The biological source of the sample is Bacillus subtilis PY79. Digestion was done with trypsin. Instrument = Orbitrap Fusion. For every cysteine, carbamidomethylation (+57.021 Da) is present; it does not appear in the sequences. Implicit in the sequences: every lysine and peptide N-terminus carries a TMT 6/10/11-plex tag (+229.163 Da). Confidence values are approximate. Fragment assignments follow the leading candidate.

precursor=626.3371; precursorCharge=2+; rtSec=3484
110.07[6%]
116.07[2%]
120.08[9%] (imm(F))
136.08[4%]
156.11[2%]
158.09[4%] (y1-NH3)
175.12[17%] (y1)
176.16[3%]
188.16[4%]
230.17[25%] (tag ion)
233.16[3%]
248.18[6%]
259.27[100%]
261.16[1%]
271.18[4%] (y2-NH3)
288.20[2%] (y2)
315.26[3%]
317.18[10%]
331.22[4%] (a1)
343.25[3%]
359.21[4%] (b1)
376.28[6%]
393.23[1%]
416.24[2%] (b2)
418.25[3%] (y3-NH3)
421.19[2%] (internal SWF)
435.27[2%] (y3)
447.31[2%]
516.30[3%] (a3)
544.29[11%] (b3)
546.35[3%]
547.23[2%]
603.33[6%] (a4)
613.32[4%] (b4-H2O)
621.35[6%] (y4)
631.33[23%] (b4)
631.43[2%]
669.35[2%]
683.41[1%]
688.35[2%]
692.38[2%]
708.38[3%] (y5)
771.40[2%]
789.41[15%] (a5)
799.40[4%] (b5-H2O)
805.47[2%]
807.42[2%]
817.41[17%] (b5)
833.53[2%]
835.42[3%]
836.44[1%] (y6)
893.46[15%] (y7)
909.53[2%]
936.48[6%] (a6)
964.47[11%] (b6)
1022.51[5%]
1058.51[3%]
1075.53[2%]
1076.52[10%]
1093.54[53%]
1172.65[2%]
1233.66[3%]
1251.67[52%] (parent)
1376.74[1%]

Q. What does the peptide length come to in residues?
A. Number of residues: 8.

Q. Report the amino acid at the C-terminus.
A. Residue: arginine (R).

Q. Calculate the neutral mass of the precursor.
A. It is 1250.660 Da, since (m/z − 1.00728) × 2 gives that value.

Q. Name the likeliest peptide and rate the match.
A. EGQSWFLR [99%]

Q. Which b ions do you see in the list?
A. b1, b2, b3, b4, b5 and b6.

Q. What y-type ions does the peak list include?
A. y1, y2, y3, y4, y5, y6 and y7.

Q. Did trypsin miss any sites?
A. Zero missed sites.

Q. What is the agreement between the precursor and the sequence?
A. Theoretical m/z 626.3378; mass error -1.1 ppm.